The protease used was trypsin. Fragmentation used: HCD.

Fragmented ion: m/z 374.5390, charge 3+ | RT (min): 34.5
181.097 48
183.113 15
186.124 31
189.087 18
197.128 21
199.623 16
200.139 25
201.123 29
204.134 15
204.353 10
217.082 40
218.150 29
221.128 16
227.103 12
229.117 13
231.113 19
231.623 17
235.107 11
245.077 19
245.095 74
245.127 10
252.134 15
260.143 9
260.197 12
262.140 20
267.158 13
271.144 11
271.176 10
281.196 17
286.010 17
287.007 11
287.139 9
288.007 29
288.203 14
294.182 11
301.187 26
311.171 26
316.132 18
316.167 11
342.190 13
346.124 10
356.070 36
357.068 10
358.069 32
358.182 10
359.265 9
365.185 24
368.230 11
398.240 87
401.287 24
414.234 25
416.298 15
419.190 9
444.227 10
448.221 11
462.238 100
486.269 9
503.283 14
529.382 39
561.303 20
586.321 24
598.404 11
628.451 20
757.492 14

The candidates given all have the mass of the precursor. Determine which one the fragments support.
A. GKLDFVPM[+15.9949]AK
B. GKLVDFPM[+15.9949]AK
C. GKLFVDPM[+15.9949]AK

GKLDFVPM[+15.9949]AK, labeled A.

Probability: 99%
Ion assignments: y4 462.238, y4-CH4SO 398.240, b2 186.124, y2-NH3 201.123, y2 218.150, y3-CH4SO 301.187, b4 414.234, y2-H2O 200.139, y3 365.185, b5 561.303, internal PM[+15.9949]A 316.132, b3-H2O 281.196, y4^2+ 231.623, y4-CH4SO^2+ 199.623, y4-H2O 444.227